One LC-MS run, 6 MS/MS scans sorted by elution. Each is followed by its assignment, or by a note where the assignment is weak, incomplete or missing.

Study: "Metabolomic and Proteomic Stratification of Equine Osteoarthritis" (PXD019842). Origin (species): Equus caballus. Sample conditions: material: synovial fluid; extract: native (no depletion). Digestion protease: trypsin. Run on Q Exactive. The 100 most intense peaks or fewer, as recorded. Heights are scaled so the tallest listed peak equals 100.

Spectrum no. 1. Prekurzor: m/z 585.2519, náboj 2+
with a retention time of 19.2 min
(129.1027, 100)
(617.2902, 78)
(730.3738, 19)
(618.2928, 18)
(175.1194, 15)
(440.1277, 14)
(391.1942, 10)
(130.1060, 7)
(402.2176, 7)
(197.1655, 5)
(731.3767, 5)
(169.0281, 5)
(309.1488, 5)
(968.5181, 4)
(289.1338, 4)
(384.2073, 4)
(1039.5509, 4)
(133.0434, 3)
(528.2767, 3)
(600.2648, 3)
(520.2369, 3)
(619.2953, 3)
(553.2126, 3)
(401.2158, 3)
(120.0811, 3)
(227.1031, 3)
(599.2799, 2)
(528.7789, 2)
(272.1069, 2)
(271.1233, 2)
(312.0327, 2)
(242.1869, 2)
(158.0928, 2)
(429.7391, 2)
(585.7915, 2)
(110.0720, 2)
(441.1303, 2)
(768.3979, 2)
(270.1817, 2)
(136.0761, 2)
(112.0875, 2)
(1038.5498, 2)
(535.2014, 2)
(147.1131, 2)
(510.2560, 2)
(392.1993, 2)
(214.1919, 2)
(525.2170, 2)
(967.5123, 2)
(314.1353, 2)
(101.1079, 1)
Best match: unknown

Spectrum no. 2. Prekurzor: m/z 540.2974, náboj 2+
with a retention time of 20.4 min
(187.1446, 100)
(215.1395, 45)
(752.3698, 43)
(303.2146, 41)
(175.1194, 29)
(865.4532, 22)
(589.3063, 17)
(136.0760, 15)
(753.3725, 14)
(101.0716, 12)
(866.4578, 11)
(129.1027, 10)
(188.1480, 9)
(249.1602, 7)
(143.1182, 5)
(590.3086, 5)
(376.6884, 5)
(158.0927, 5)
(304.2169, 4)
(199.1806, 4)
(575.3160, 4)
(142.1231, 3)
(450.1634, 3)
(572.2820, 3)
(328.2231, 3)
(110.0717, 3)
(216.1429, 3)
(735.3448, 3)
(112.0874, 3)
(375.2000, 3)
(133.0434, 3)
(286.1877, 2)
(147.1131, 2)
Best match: TLIYGDNKR (probable)
Chemical formula: C47H78N14O15
Calculated mass: 1078.5771 Da
Bonds covered: 5 of 8
Fragment assignments: 175.1194 y1, 303.2146 y2, 589.3063 y5, 752.3698 y6, 376.6884 y6(2+), 865.4532 y7, 215.1395 b2, 328.2231 b3, 158.0927 y1-17, 286.1877 y2-17, 572.2820 y5-17, 735.3448 y6-17, 187.1446 a2, 450.1634 internal-YGDN, 112.0874 Imm-R-17, 136.0760 Imm-Y, 188.1480 a2 isotope, 216.1429 b2 isotope, 304.2169 y2 isotope, 590.3086 y5 isotope, 753.3725 y6 isotope, 866.4578 y7 isotope

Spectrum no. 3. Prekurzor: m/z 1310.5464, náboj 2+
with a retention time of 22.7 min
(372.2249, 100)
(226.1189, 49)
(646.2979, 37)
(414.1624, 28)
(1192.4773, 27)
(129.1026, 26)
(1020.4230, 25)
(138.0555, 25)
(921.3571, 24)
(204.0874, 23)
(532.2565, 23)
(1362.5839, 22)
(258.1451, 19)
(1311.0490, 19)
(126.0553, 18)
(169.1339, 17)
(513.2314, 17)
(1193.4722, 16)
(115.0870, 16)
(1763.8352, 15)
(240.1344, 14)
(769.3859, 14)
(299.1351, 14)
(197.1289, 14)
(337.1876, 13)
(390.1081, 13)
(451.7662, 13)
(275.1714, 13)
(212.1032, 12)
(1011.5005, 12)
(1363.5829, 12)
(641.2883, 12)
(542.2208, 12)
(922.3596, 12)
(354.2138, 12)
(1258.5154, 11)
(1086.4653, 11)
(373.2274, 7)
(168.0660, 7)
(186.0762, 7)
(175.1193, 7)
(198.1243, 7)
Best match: VPNSDQKDSDGDGIGDVC[Carbamidomethyl]DNC[Carbamidomethyl]PQK (secure)
Chemical formula: C102H162N32O45S2
Calculated mass: 2619.0813 Da
Bonds covered: 13 of 23
Fragment assignments: 275.1714 y2, 372.2249 y3, 532.2565 y4, 646.2979 y5, 921.3571 y7, 1020.4230 y8, 1192.4773 y10, 1362.5839 y12, 197.1289 b2, 513.2314 b5, 641.2883 b6, 769.3859 b7, 1086.4653 b10, 1258.5154 b12, 129.1026 y1-18, 258.1451 y2-17, 354.2138 y3-18, 169.1339 a2, 198.1243 internal-PQ-28, 212.1032 internal-PN, 226.1189 internal-PQ, 299.1351 internal-PNS, 390.1081 internal-C[Carbamidomethyl]DN, 414.1624 internal-PNSD, 542.2208 internal-PNSDQ, 373.2274 y3 isotope, 922.3596 y7 isotope, 1193.4722 y10 isotope, 1363.5829 y12 isotope

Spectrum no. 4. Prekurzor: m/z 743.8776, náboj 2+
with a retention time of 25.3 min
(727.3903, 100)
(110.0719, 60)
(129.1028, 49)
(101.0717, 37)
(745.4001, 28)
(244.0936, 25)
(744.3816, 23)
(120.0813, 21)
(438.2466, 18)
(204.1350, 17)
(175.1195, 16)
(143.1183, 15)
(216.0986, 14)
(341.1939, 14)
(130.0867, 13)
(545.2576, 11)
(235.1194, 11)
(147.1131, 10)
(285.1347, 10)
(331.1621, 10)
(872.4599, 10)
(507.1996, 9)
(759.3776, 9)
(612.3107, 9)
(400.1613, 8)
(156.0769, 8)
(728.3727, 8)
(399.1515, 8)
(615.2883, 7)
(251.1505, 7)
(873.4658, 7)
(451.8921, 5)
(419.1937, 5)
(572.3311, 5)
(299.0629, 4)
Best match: SKDFHLFSSPHGK (secure)
Chemical formula: C68H99N19O19
Calculated mass: 1485.7365 Da
Bonds covered: 8 of 12
Fragment assignments: 147.1131 y1, 204.1350 y2, 341.1939 y3, 438.2466 y4, 612.3107 y6, 759.3776 y7, 872.4599 y8, 331.1621 b3, 615.2883 b5, 728.3727 b6, 129.1028 y1-18, 130.0867 y1-17, 400.1613 internal-DFH, 419.1937 internal-FSSP, 110.0719 Imm-H, 120.0813 Imm-F, 873.4658 y8 isotope

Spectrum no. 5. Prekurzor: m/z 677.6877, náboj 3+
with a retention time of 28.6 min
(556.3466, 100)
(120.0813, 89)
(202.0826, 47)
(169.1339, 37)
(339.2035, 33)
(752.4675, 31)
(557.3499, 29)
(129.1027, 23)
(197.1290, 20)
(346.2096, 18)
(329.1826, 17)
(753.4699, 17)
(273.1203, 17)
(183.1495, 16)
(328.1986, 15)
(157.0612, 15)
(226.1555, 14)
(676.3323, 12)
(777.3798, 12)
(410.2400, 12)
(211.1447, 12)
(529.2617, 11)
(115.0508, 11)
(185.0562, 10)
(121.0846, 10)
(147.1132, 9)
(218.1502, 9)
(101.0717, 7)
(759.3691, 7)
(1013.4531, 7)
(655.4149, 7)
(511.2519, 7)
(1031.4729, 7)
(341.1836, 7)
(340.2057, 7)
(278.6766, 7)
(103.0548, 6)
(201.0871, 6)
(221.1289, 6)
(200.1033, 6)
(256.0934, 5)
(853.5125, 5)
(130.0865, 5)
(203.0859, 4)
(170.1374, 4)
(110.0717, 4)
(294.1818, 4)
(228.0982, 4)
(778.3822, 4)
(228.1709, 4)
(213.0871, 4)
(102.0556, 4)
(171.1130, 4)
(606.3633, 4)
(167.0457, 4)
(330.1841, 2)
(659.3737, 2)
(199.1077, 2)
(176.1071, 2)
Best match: SNAETPKDSTFTPVPIQAK (secure)
Chemical formula: C89H143N23O31
Calculated mass: 2030.0320 Da
Bonds covered: 10 of 18
Fragment assignments: 147.1132 y1, 218.1502 y2, 346.2096 y3, 556.3466 y5, 278.6766 y5(2+), 655.4149 y6, 752.4675 y7, 853.5125 y8, 202.0826 b2, 273.1203 b3, 1031.4729 b10, 129.1027 y1-18, 130.0865 y1-17, 328.1986 y3-18, 329.1826 y3-17, 185.0562 b2-17, 256.0934 b3-17, 1013.4531 b10-18, 169.1339 internal-PV-28, 171.1130 internal-TP-28, 183.1495 internal-PI-28, 197.1290 internal-PV, 199.1077 internal-TP, 200.1033 internal-QA, 201.0871 internal-AE, 211.1447 internal-PI, 226.1555 internal-PK, 294.1818 internal-PVP, 339.2035 internal-PIQ, 341.1836 internal-PKD, 410.2400 internal-PIQA, 529.2617 internal-PKDST, 606.3633 internal-PVPIQA, 676.3323 internal-PKDSTF, 101.0717 Imm-Q, 102.0556 Imm-E, 120.0813 Imm-F, 121.0846 Imm-F isotope, 170.1374 internal-PV-28 isotope, 203.0859 b2 isotope, 330.1841 y3-17 isotope, 340.2057 internal-PIQ isotope, 557.3499 y5 isotope, 753.4699 y7 isotope

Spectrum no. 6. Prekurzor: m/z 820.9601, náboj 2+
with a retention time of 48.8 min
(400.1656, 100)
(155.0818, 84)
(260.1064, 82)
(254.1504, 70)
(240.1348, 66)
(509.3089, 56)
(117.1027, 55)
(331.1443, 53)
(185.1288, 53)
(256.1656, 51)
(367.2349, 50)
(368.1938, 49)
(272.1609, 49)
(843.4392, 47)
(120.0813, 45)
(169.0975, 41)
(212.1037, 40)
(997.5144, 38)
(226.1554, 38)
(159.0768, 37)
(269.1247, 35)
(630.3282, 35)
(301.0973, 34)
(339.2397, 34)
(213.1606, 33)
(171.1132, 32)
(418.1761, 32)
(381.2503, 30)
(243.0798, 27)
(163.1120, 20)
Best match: VC[Carbamidomethyl]ASVLVNPGVIAAIGT (probable)
Chemical formula: C72H125N19O22S
Calculated mass: 1639.8967 Da
Bonds covered: 6 of 16
Fragment assignments: 260.1064 b2, 331.1443 b3, 418.1761 b4, 630.3282 b6, 843.4392 b8, 997.5144 b10, 159.0768 y2-18, 272.1609 y3-18, 400.1656 b4-18, 254.1504 internal-PGV, 256.1656 internal-IAA, 269.1247 internal-NPG, 367.2349 internal-PGVI, 368.1938 internal-VNPG, 509.3089 internal-PGVIAA